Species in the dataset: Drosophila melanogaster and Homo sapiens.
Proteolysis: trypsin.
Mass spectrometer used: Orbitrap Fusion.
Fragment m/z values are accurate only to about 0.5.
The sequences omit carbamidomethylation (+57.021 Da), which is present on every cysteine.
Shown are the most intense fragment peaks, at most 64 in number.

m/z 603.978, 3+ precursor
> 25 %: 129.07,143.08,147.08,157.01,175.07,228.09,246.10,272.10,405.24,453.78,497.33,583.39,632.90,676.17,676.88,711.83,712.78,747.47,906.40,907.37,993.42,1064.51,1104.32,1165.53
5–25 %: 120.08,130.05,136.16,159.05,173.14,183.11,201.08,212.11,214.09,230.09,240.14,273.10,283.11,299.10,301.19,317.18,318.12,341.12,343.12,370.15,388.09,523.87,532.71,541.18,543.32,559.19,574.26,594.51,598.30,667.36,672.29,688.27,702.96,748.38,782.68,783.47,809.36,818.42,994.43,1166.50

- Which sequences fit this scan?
  SSAAAASVTASPHLQQQR (prob. 99%)

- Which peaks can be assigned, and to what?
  {"y7": 906.40, "b3-H2O": 228.09, "y10++": 583.39, "y13++": 711.83, "y7++": 453.78, "y14++": 747.47, "y12++": 676.17, "y7 13C": 907.37, "y8": 993.42, "y11++": 632.90, "y1 or b2": 175.07, "b3": 246.10, "y9": 1064.51, "y10": 1165.53, "b2-H2O or y1-H2O": 157.01, "y6++": 405.24, "y8++": 497.33, "a2": 147.08, "b4": 317.18, "y5": 672.29, "y9++": 532.71, "y4": 559.19, "b4-H2O": 299.10, "b5-H2O": 370.15, "y13-H2O++": 702.96, "y16++ or b17++": 818.42, "y12-H2O++": 667.36, "b5": 388.09, "y6": 809.36, "y10 13C": 1166.50, "y8 13C": 994.43, "parent-H2O+++": 598.30, "y9-H2O++": 523.87}